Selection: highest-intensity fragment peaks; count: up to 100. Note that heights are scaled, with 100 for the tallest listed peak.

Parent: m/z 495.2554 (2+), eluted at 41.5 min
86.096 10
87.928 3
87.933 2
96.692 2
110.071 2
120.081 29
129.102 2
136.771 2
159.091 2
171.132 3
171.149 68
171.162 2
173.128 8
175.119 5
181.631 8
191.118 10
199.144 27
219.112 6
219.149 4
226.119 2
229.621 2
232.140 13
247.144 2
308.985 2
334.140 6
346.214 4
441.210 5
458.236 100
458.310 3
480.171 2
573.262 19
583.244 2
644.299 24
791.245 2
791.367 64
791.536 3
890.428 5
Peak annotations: y1 +R 175.119, y2 +G 232.140, y4 +PE 458.236, y4 2+ 229.621, y5 +D 573.262, y6 +A 644.299, y7 +F 791.367, y8 +V 890.428, b2 +VV 199.144, b3 +F 346.214, y4-NH3 441.210, a2 171.149, internal-FA-CO 191.118, internal-FA 219.112, internal-VF-CO 219.149, internal-VF 247.144, internal-FAD 334.140, Imm-F 120.081
Match: VVFADPEGR [confident]
Explained intensity: 87%
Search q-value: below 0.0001
Order not fixed by the main ion series: P6-E7

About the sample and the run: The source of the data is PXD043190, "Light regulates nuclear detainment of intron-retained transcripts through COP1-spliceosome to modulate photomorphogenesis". In terms of species, the sample is from Arabidopsis thaliana. Recorded for this sample: genotype: DCS2 overexpression (YFP tag); treatment: immunoprecipitation bait DCS2 (YFP tag). The peptides result from digestion with trypsin. The mass spectrometer used was Orbitrap Fusion, with HCD as the fragmentation method.